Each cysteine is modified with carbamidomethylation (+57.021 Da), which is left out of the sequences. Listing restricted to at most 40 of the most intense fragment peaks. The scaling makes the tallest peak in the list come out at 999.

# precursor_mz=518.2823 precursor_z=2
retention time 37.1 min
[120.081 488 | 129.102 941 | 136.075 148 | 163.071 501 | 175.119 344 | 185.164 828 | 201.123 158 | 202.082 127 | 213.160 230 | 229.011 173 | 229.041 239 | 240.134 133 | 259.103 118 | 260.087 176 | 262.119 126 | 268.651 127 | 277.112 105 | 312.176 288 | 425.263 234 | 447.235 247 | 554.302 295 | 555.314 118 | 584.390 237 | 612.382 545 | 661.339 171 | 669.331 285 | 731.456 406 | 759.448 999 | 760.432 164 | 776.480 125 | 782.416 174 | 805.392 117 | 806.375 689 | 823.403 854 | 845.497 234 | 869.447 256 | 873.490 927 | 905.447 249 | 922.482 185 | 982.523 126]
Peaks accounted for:
163.071	y2
277.112	y3
823.403	y8
922.482	y9
213.160	b2
612.382	b6
759.448	b7
873.490	b8
259.103	y3-H2O
260.087	y3-NH3
805.392	y8-H2O
806.375	y8-NH3
905.447	y9-NH3
185.164	a2
584.390	a6
731.456	a7
845.497	a8
201.123	int VT
202.082	int NS
262.119	int FN
120.081	F immonium
Match: LVTRAAFNSG
Conf.: high
PTMs: none | Calculated mass: 1034.5509 Da | Precursor mass error: -0.8 ppm | Cleavages seen: 5 of 9 | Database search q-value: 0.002 | Protein's organism: Homo sapiens | Precursor neutral mass: 1034.550 Da | Residues whose order the peaks leave open: T3-A6, S9-G10

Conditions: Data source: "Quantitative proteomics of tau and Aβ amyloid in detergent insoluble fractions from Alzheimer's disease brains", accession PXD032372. Sample origin: Homo sapiens. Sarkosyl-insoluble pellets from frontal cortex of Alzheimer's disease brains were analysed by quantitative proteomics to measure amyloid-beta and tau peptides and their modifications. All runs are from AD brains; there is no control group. Experimental condition: material: frontal cortex; clinical group: Alzheimer's disease. Peptides were generated by digestion with Lys-N. Instrument and fragmentation method: Orbitrap Eclipse, HCD.